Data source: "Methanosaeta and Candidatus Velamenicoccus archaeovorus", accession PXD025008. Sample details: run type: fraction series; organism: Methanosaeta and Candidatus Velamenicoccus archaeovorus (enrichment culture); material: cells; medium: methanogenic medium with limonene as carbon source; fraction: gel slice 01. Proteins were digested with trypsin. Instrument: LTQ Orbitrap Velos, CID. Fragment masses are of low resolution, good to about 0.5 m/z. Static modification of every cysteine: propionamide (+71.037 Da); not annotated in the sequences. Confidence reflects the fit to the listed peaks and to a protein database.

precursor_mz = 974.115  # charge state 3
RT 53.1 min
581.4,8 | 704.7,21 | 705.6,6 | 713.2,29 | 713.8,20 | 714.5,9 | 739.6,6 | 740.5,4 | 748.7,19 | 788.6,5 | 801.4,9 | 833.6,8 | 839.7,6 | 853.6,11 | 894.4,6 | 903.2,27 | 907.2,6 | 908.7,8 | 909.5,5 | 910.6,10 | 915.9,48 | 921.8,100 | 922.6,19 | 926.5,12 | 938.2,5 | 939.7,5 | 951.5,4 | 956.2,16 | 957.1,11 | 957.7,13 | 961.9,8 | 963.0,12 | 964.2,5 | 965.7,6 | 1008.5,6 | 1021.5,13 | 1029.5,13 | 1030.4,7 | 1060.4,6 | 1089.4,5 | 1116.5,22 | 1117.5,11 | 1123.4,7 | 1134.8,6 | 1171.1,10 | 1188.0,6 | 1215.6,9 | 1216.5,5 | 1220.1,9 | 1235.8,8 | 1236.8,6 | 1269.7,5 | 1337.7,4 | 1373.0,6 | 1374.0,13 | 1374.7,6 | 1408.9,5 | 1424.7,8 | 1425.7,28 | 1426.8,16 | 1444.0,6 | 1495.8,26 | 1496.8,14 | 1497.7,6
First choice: ASPQYEDDYKNIAPLVSNNGYDYQR
ID confidence: almost certain
Close rivals: n/a
Mods: none
Molecular formula: C128H186N34O45
Share of listed intensity explained: 53%
Backbone bonds with an ion: 10 of 24
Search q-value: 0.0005
Order not shown by the fragments: A1-S2, P3-Y9, K10-I12, P14-L15, G20-Y21, D22-Q24
Identified fragments: 581.4 -> y4; 801.4 -> y6; 1029.5 -> y8; 1116.5 -> y9; 1215.6 -> y10; 1425.7 -> y12; 713.8 -> y12²⁺; 926.5 -> y16²⁺; 921.8 -> y23³⁺; 1424.7 -> b12; 1495.8 -> b13; 748.7 -> b13²⁺; 903.2 -> b16²⁺; 1374.0 -> b24²⁺; 853.6 -> b15²⁺ or y15-H2O²⁺; 915.9 -> y23-H2O³⁺ or y23-NH3³⁺; 1030.4 -> y8 M+1; 1117.5 -> y9 M+1; 1216.5 -> y10 M+1; 1426.8 -> y12 M+1